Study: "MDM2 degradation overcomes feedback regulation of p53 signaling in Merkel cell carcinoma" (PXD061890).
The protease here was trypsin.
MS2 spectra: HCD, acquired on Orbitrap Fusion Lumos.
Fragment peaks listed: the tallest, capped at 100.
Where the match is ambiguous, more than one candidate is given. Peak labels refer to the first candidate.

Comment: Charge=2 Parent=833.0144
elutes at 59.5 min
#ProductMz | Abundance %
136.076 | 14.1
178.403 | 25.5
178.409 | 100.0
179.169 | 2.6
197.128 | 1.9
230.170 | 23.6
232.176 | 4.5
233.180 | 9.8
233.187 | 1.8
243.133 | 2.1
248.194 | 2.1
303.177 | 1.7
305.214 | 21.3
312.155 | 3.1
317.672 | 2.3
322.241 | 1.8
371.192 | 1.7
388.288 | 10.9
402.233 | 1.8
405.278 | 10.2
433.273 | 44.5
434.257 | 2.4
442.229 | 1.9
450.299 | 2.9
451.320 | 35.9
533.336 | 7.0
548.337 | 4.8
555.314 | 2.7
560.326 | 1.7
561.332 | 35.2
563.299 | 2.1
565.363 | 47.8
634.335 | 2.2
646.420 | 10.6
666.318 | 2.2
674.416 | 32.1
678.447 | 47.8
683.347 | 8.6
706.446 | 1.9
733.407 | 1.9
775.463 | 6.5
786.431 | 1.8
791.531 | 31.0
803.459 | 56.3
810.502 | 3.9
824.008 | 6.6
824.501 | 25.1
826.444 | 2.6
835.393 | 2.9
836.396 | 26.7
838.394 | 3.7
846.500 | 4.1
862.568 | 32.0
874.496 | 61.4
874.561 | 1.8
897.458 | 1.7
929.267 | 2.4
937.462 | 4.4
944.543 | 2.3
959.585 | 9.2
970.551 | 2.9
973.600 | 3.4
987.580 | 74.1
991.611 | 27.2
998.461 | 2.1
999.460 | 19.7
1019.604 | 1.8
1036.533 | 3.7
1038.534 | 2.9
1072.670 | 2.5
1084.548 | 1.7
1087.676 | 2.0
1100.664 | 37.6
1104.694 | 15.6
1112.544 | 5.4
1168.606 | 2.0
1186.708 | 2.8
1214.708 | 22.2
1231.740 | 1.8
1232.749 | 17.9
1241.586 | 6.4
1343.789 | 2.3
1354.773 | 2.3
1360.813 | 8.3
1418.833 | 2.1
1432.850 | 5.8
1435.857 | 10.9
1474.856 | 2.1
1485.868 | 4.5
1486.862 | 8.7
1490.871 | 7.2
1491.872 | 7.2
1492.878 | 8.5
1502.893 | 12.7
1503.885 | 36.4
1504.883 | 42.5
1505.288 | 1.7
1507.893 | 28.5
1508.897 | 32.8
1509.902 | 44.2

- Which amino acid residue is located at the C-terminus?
  Lysine, i.e. K.

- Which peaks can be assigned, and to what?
  243.133 int(LE)
305.214 intact tag
371.192 int(QLE)
405.278 a1
433.273 b1
442.229 int(QLEA)
451.320 y1
533.336 a2
548.337 y2-NH3
561.332 b2
565.363 y2
646.420 a3
674.416 b3
678.447 y3
775.463 a4
786.431 b4-NH3
791.531 y4
803.459 b4
824.008 precursor-H2O++
824.501 precursor-NH3++
846.500 a5
862.568 y5
874.496 b5
959.585 a6
970.551 b6-NH3
973.600 y6-H2O
987.580 b6
991.611 y6
1072.670 a7
1087.676 y7-NH3
1100.664 b7
1104.694 y7
1186.708 a8
1214.708 b8
1232.749 y8

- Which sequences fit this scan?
  [TMTpro]-QQLEALLNK[TMTpro]
Probability correct: 99%
Looks chimeric with: [TMTpro]-EMSADVVC[Carbamidomethyl]MSLANVPPGEQR/3 at m/z 832.08, with y2 303.177, y6 683.347, b5 838.394, b6 937.462, b7 1036.533